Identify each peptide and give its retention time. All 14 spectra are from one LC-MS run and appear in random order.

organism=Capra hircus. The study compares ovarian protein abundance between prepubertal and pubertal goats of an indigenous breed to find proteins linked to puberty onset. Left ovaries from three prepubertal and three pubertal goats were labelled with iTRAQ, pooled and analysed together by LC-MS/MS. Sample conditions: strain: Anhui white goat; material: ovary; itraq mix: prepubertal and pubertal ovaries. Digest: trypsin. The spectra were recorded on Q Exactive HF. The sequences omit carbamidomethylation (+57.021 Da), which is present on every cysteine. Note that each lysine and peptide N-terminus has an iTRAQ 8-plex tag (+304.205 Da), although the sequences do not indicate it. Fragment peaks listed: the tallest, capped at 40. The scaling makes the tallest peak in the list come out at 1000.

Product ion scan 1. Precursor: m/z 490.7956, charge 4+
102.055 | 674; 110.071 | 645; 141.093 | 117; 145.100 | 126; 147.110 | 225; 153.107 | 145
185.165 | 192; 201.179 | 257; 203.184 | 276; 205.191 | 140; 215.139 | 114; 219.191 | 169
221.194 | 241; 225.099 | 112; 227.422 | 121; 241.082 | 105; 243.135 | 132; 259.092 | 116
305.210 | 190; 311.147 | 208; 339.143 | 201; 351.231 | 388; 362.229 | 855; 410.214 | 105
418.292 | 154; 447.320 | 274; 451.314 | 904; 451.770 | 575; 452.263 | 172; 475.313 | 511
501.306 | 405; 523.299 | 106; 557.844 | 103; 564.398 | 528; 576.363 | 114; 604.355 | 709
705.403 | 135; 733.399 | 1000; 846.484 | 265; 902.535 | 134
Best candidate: GLEELLVGGSHLK
Assignment confidence: 0.99
Matched peaks: b4 at 733.40, y1 at 451.31, b1 at 362.23, b3 at 604.36, Imm-E at 102.06, Imm-H at 110.07, y6++ at 451.77, y2 at 564.40, b2 at 475.31, y7++ at 501.31, y3++ at 351.23, a2 at 447.32, b5 at 846.48, intact tag at 305.21, a4 at 705.40, y6 at 902.54, int. LE at 243.14, int. EE at 259.09, int. LE-CO at 215.14, a3 at 576.36, int. SH at 225.10, int. EE-H2O at 241.08, y8++ at 557.84
RT (min): 49.4

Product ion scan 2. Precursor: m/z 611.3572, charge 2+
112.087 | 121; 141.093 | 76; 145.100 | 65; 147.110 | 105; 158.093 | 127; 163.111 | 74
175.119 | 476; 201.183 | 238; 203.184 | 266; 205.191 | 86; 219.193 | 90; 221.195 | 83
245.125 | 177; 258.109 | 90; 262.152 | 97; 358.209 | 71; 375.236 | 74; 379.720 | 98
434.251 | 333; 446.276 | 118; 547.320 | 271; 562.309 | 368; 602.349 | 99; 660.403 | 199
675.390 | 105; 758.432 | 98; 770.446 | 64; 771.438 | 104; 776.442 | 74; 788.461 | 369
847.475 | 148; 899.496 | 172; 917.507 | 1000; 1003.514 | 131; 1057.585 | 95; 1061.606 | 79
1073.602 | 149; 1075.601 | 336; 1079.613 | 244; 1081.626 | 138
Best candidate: EQITALSR
Assignment confidence: 0.99
Matched peaks: y1 at 175.12, y7 at 788.46, b2 at 562.31, b1 at 434.25, y5 at 547.32, y6 at 660.40, y2-NH3 at 245.13, b5 at 847.48, y1-NH3 at 158.09, Imm-R-NH3 at 112.09, y4 at 446.28, b3 at 675.39, y7-NH3 at 771.44, p-H2O++ at 602.35, b4-H2O at 758.43, y2 at 262.15, y3 at 375.24, b4 at 776.44, y3-NH3 at 358.21, y7-H2O at 770.45
RT (min): 31.3

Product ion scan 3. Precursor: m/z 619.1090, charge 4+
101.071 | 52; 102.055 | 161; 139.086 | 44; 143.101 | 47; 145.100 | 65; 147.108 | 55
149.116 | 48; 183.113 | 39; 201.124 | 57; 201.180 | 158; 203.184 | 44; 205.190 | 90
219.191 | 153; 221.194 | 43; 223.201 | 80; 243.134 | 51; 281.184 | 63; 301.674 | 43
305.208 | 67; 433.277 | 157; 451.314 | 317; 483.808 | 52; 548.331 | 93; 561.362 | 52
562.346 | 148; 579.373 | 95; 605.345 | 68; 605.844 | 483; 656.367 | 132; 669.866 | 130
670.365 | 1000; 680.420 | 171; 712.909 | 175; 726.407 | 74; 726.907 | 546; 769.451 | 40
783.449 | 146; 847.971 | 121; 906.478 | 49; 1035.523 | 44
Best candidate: QKTEDELLEVTQK
Assignment confidence: 0.99
Matched peaks: b6++ at 670.37, b7++ at 726.91, b5++ at 605.84, y1 at 451.31, y3 at 680.42, Imm-E at 102.06, y2-NH3 at 562.35, b8++ at 783.45, b9++ at 847.97, y2 at 579.37, b4++ at 548.33, intact tag at 305.21, int. VT at 201.12, y2-H2O at 561.36, b3++ at 483.81, Imm-Q at 101.07, int. EL at 243.13, int. VT-H2O at 183.11
RT (min): 38.9

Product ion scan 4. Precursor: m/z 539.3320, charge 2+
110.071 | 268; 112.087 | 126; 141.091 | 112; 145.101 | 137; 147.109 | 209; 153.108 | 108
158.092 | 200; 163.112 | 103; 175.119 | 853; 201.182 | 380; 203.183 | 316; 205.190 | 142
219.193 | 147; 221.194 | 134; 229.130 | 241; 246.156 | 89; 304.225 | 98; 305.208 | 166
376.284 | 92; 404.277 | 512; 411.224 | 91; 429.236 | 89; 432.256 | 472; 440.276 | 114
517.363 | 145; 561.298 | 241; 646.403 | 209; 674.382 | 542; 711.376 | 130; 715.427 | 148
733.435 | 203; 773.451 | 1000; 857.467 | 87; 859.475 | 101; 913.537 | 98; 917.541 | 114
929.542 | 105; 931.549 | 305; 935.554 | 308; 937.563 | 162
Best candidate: VLESVAR
Assignment confidence: 0.99
Matched peaks: y1 at 175.12, y6 at 674.38, b1 at 404.28, y4 at 432.26, y2-NH3 at 229.13, y5 at 561.30, b3 at 646.40, b4 at 733.44, y1-NH3 at 158.09, b4-H2O at 715.43, b2 at 517.36, Imm-R-NH3 at 112.09, a1 at 376.28, int. LESV at 429.24, y2 at 246.16
RT (min): 36.4

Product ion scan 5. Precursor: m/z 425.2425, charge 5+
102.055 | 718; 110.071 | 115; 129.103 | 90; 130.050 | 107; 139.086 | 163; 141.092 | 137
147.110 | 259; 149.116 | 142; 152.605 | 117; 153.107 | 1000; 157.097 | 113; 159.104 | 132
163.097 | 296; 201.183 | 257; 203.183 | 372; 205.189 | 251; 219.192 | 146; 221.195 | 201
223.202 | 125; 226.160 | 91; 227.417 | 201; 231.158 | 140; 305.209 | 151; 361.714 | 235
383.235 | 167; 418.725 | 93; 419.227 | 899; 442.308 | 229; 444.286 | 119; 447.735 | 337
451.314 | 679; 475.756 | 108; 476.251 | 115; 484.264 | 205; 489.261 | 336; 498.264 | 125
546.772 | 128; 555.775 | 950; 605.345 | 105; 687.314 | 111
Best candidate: RFNDGTDEKK
Assignment confidence: 0.99
Matched peaks: b7++ at 555.78, b4++ at 419.23, Imm-E at 102.06, y1 at 451.31, b5++ at 447.74, b6-H2O++ at 489.26, b3++ at 361.71, y2++ at 442.31, intact tag at 305.21, b1++ at 231.16, b7-H2O++ at 546.77, b6++ at 498.26, y1++ at 226.16
RT (min): 22.1

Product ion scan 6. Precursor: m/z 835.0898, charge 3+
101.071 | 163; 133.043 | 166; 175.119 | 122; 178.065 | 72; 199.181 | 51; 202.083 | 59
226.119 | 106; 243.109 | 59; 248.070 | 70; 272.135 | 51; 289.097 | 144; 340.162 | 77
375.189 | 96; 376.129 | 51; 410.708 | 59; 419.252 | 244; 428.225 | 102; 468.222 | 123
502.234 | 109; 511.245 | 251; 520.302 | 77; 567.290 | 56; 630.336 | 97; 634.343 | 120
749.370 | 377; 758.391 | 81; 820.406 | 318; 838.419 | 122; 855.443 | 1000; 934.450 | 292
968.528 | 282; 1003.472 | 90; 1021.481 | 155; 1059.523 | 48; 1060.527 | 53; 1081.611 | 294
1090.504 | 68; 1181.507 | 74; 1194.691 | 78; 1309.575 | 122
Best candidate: NTNDANSCQIIIPQNQVNR
Assignment confidence: 0.99
Matched peaks: y7 at 855.44, b4 at 749.37, b5 at 820.41, y9 at 1081.61, b6 at 934.45, y8 at 968.53, b1 at 419.25, Imm-C(cam) at 133.04, Imm-Q at 101.07, b7 at 1021.48, int. CQ at 289.10, int. PQNQ at 468.22, y7-NH3 at 838.42, b9 at 1309.58, y1 at 175.12, b3 at 634.34, int. PQ at 226.12, y7++ at 428.23, y5 at 630.34, b7-H2O at 1003.47, y6 at 758.39, y10 at 1194.69, b2 at 520.30, int. PQN at 340.16, b8 at 1181.51, int. SC at 248.07, int. NS at 202.08, int. QN at 243.11, int. PQNQV at 567.29, y2-NH3 at 272.14, int. SCQ at 376.13
RT (min): 34.9

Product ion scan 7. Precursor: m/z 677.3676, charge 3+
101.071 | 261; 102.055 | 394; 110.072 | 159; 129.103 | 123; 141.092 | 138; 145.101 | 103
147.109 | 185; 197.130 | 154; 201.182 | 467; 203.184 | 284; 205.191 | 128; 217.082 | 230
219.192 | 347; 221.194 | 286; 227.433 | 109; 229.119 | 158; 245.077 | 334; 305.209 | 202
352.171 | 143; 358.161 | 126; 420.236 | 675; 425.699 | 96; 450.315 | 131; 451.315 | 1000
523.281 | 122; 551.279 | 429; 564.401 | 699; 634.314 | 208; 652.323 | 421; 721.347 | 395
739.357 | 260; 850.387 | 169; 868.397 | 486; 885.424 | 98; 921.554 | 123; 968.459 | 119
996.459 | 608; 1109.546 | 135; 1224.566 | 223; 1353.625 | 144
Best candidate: DMTSEQLDEILK
Assignment confidence: 0.99
Matched peaks: y1 at 451.32, y2 at 564.40, b1 at 420.24, b6 at 996.46, b5 at 868.40, b2 at 551.28, b3 at 652.32, b4-H2O at 721.35, Imm-E at 102.06, int. DE at 245.08, Imm-Q at 101.07, b4 at 739.36, int. SE at 217.08, b8 at 1224.57, b3-H2O at 634.31, b5-H2O at 850.39, int. LD at 229.12, b9 at 1353.63, b7 at 1109.55, int. LDE at 358.16, y5 at 921.55, a2 at 523.28, a6 at 968.46
RT (min): 46.8

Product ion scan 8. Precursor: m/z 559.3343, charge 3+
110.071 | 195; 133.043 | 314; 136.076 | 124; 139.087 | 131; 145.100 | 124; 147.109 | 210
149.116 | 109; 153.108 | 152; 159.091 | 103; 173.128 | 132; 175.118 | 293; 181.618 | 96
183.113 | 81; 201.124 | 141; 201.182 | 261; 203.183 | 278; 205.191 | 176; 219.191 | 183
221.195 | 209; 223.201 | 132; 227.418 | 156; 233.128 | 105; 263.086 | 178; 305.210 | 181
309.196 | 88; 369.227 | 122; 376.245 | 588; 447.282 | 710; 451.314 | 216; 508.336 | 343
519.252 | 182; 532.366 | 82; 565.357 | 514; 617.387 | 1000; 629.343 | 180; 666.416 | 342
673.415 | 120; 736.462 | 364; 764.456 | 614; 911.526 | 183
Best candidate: AAIGFFVTGGK
Assignment confidence: 0.99
Matched peaks: b4 at 617.39, b2 at 447.28, b5 at 764.46, b1 at 376.25, y3 at 565.36, a5 at 736.46, y2 at 508.34, y1 at 451.31, b6 at 911.53, intact tag at 305.21, int. VT at 201.12, int. VT-CO at 173.13, a3 at 532.37, int. VT-H2O at 183.11
RT (min): 50.4

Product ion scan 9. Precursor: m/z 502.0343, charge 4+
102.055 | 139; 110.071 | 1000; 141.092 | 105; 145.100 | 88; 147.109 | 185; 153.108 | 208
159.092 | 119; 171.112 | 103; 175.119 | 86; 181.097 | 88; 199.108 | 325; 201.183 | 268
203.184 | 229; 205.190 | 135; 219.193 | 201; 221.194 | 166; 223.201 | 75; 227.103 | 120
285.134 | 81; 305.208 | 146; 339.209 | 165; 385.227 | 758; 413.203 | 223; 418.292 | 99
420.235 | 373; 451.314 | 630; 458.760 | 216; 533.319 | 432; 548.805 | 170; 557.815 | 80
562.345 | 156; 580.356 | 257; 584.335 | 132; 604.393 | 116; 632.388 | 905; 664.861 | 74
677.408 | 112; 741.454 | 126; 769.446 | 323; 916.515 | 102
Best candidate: DLVHFPTVDPEK
Assignment confidence: 0.99
Matched peaks: Imm-H at 110.07, b3 at 632.39, b4++ at 385.23, y1 at 451.31, b2 at 533.32, b1 at 420.24, int. PT at 199.11, b4 at 769.45, y2 at 580.36, int. PTVD at 413.20, b5++ at 458.76, b7-H2O++ at 548.81, y3++ at 339.21, y2-H2O at 562.35, intact tag at 305.21, Imm-E at 102.06, a4 at 741.45, int. PE at 227.10, a3 at 604.39, y3 at 677.41, int. PT-CO at 171.11, b5 at 916.52, int. PT-H2O at 181.10, int. HF at 285.13, b7++ at 557.82, b9++ at 664.86
RT (min): 42.8

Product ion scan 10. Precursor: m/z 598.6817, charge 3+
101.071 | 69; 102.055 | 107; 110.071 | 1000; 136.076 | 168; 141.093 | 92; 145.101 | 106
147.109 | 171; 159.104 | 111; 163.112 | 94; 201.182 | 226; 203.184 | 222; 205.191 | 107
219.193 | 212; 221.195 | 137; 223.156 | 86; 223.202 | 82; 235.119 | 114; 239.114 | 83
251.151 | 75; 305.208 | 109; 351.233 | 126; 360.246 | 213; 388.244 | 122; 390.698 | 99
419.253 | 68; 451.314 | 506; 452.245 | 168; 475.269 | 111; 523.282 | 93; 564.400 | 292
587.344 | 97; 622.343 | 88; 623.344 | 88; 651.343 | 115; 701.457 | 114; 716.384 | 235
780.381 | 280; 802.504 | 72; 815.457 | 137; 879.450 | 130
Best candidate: M(ox)AQEVLTHLK
Assignment confidence: 0.99
Matched peaks: Imm-H at 110.07, y1 at 451.31, y2 at 564.40, b4 at 780.38, b4-CH4SO at 716.38, b1 at 452.25, b5-CH4SO at 815.46, b5 at 879.45, y3++ at 351.23, b3 at 651.34, y3 at 701.46, intact tag at 305.21, Imm-E at 102.06, b3-CH4SO at 587.34, b2 at 523.28, a3 at 623.34, int. TH at 239.11, y4 at 802.50, Imm-Q at 101.07
RT (min): 38.4

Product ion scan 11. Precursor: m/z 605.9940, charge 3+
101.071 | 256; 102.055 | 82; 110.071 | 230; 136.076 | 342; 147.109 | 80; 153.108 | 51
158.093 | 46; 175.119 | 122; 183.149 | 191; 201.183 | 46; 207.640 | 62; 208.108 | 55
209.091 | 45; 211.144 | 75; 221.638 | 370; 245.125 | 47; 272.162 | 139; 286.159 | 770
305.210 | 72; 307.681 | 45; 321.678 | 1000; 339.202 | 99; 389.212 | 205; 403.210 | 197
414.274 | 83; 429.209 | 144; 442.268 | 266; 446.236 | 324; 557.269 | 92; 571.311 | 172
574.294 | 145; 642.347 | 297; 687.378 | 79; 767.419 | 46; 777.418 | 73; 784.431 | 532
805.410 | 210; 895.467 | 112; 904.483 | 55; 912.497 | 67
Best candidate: HEAYVQPIQPSSR
Assignment confidence: 0.99
Matched peaks: b3++ at 321.68, b2++ at 286.16, y7 at 784.43, b1++ at 221.64, Imm-Y at 136.08, y4 at 446.24, b3 at 642.35, b1 at 442.27, Imm-Q at 101.07, Imm-H at 110.07, b4 at 805.41, b4++ at 403.21, int. PI-CO at 183.15, b2 at 571.31, y5 at 574.29, y4-NH3 at 429.21, y1 at 175.12, y8-NH3 at 895.47, int. QPI at 339.20, y5-NH3 at 557.27, a1 at 414.27, Imm-E at 102.06, y6 at 687.38, int. PI at 211.14, a4 at 777.42, intact tag at 305.21, y8 at 912.50, b5 at 904.48, y2-NH3 at 245.13, y1-NH3 at 158.09
RT (min): 27.3

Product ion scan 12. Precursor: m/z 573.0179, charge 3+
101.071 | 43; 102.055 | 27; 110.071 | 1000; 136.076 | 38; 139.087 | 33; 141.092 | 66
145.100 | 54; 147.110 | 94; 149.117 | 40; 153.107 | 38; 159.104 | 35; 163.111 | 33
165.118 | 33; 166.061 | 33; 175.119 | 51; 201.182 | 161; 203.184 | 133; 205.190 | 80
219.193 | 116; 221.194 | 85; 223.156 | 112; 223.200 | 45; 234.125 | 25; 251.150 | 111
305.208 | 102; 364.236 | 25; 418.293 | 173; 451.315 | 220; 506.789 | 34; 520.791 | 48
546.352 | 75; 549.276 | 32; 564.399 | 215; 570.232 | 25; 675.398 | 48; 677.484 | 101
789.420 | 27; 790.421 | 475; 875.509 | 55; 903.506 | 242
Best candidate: LQEDLHILK
Assignment confidence: 0.99
Matched peaks: Imm-H at 110.07, b4 at 790.42, b5 at 903.51, y1 at 451.32, y2 at 564.40, b1 at 418.29, int. LH-CO at 223.16, int. LH at 251.15, y3 at 677.48, b2 at 546.35, a5 at 875.51, b3 at 675.40, b6++ at 520.79, Imm-Q at 101.07, Imm-E at 102.06, int. LHI at 364.24
RT (min): 43.4

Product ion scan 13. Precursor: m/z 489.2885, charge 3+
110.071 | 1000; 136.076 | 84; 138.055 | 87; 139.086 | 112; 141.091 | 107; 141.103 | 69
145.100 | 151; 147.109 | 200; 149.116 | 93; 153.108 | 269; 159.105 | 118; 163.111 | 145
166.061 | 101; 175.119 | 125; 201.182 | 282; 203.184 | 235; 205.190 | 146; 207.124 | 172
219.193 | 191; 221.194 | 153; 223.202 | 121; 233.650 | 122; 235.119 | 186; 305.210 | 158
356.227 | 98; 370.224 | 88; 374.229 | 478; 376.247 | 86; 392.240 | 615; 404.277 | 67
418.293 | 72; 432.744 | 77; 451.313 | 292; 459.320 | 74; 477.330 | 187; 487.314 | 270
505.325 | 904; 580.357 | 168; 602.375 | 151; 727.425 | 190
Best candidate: SLPHFEK
Assignment confidence: 0.99
Matched peaks: Imm-H at 110.07, b2 at 505.33, b1 at 392.24, y1 at 451.31, b2-H2O at 487.31, y3 at 727.43, a2 at 477.33, int. PH at 235.12, int. PH-CO at 207.12, y2 at 580.36, intact tag at 305.21, b3 at 602.38, b4++ at 370.22, y4++ at 432.74
RT (min): 33.7

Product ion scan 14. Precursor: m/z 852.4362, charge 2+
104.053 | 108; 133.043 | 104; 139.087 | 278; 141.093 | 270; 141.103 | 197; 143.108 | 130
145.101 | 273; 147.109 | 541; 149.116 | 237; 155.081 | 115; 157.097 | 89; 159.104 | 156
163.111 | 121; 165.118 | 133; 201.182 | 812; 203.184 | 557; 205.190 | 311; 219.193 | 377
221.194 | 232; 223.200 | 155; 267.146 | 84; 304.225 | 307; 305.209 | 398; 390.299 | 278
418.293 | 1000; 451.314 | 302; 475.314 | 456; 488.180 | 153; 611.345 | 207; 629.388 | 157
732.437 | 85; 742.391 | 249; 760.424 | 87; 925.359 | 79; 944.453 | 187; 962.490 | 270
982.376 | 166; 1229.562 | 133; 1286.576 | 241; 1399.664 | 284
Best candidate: LGPGMSDMCK
Assignment confidence: 0.99
Matched peaks: b1 at 418.29, b2 at 475.31, intact tag at 305.21, y1 at 451.31, a1 at 390.30, b7 at 962.49, y3 at 742.39, y9 at 1286.58, y2 at 611.35, y5 at 944.45, b4 at 629.39, int. PGMSD at 488.18, y8 at 1229.56, Imm-M at 104.05, Imm-C(cam) at 133.04, b5 at 760.42, a5 at 732.44
RT (min): 36.0